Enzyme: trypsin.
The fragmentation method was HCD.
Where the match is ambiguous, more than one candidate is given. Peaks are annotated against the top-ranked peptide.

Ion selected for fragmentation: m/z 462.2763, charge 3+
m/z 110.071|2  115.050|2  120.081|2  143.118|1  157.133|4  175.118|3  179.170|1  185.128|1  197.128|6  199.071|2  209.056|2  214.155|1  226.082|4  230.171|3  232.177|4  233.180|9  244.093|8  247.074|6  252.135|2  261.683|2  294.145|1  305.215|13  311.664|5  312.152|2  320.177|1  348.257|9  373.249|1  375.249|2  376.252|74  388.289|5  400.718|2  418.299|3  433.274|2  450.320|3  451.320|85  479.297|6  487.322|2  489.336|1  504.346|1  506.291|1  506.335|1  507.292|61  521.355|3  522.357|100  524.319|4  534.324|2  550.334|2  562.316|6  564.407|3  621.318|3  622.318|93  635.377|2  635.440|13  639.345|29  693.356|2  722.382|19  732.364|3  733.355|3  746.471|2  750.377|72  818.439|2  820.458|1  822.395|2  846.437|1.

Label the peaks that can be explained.
157.133 is int(LA-CO) | 185.128 is int(LA) | 244.093 is int(DQ) | 247.074 is int(MD) | 261.683 is y2++ | 305.215 is cleaved tag | 348.257 is a1 | 376.252 is b1 | 451.320 is y1 | 479.297 is a2 | 504.346 is y2-H2O | 507.292 is b2 | 522.357 is y2 | 622.318 is b3 | 635.440 is y3 | 722.382 is a4 | 732.364 is b4-H2O | 733.355 is b4-NH3 | 746.471 is y4-NH3 | 750.377 is b4 | 846.437 is b5-NH3

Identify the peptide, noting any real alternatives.
(+304.21)-AMDQLAK(+304.21)
Reliability: very high, 99%